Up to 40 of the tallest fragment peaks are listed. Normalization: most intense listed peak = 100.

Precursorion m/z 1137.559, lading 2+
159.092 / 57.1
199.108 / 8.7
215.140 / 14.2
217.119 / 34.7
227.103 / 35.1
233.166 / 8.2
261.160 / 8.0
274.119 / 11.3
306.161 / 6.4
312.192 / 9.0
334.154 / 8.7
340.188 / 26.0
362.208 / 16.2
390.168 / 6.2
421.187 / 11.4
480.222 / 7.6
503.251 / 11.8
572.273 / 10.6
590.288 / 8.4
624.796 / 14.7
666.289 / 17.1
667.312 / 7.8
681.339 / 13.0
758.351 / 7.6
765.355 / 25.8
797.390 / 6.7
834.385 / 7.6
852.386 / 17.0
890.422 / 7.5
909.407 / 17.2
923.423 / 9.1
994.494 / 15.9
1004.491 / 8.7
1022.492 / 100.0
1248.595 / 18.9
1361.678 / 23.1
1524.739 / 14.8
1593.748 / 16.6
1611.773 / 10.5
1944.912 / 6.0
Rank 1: AVGHDGEVSGLPEIYSWFITP, 0.99
Chemical formula: C106H152N24O32; Calculated mass: 2273.1004 Da; Intensity explained: 94%; Backbone bonds with an ion: 12 of 20; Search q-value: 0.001; From protein: 30K protein 7 (693043, H9B440); Position in protein: 243-263; Neutral mass: 2273.103 Da; Cleavage: one end was not made by the enzyme; Residues whose order the peaks leave open: A1-D5, G6-E7, P12-E13, W17-F18, T20-P21
Peak annotations:
ion	m/z
y2	217.12
b5	480.22
b7	666.29
b8	765.36
b9	852.39
b10	909.41
b11	1022.49
b13	1248.60
b13++	624.80
b14	1361.68
b14++	681.34
b15	1524.74
b16	1611.77
b18	1944.91
y2-H2O	199.11
y3-H2O	312.19
b9-H2O	834.39
b11-H2O	1004.49
b16-H2O	1593.75
b16-H2O++	797.39
b17-H2O++	890.42
a11	994.49
int(IT)	215.14
int(PE)	227.10
int(FI-CO)	233.17
int(FI)	261.16
int(SW)	274.12
int(WF-CO)	306.16
int(WF)	334.15
int(LPE)	340.19
int(FIT)	362.21
int(SWF)	421.19
int(PEIY)	503.25
int(PEIYS)	590.29
Imm-W	159.09

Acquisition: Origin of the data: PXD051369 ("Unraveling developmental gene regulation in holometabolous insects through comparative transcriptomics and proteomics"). organism=Bombyx mori. Sample conditions: material: whole animal; time: pupa, day 3 post-pupation; stage: pupa. Enzyme: trypsin. The measurements used Orbitrap Exploris 480 as the mass spectrometer and HCD for fragmentation.